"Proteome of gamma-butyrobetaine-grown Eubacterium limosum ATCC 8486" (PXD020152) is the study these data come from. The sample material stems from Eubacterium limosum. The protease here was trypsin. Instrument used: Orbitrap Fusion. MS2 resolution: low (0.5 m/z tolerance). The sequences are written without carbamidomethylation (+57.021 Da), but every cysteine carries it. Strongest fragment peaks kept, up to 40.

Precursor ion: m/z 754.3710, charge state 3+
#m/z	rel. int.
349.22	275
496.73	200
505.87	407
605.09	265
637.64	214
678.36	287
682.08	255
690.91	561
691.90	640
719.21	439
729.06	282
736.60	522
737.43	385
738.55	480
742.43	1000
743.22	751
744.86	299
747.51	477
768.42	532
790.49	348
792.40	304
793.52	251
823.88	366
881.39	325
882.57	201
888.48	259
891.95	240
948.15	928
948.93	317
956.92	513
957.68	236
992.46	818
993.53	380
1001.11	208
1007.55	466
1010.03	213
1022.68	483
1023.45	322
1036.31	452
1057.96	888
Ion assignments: b18-H2O(2+) (948.15), b20(2+) (1057.96), y9 (992.46), y13(2+) (690.91), b7 (768.42), b18(2+) (956.92), b19(2+) (1022.68), y14(2+) (747.51), y9 M+1 (993.53), b8 (881.39), b15(2+) (792.40), y6 (678.36), y3 (349.22), y11(2+) (605.09), y19(2+) (1010.03), y19-H2O(2+) (1001.11), b8 M+1 (882.57), y9(2+) (496.73)
Match: QNIIEGILN[Deamidated]GSEDQADTLMAK (0.80)